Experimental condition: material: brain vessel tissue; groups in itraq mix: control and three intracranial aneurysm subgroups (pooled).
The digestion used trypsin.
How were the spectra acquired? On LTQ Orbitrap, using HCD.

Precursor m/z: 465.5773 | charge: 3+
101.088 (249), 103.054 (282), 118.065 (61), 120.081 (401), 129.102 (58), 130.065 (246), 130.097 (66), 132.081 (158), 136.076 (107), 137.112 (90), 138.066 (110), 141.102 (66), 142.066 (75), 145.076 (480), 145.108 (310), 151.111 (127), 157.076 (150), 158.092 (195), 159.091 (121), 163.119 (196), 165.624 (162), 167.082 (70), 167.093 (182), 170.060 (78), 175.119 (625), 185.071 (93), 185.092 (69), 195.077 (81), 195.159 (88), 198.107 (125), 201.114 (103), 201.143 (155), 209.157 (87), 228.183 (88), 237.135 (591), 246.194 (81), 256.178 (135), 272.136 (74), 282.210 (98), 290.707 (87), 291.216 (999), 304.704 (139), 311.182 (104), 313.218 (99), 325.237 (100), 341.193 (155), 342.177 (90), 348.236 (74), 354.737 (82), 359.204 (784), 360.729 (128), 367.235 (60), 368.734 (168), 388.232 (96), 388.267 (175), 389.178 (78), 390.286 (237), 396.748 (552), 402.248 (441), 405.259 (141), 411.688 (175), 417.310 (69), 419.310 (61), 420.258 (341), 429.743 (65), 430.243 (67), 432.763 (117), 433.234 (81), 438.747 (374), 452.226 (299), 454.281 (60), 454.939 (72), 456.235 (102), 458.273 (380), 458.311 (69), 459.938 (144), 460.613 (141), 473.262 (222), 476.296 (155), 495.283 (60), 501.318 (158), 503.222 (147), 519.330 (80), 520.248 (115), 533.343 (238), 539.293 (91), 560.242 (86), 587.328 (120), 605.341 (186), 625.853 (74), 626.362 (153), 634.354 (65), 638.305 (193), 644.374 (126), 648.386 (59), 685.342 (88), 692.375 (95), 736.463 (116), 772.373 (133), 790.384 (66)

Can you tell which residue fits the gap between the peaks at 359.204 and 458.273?
Difference 99.069, in line with valine (V) (residue mass 99.068).

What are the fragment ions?
175.119	y1 +R
359.204	y3 +PS
458.273	y4 +V
605.341	y5 +F
692.375	y6 +S
151.111	b1^2 +[+144.1021]-R
473.262	b3 +GN[+0.9840]
237.135	b3^2
790.384	b6 +ETS
158.092	y1-17
341.193	y3-18
342.177	y3-17
587.328	y5-18
456.235	b3-17
685.342	b5-18
772.373	b6-18
120.081	immonium F
145.108	whole tag

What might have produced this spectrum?
[+144.1021]-RGN[+0.9840]ETSFVPSR - very strong, 98%

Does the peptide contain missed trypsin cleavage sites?
1 (after R1).

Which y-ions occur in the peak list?
y1, y3, y4, y5 and y6.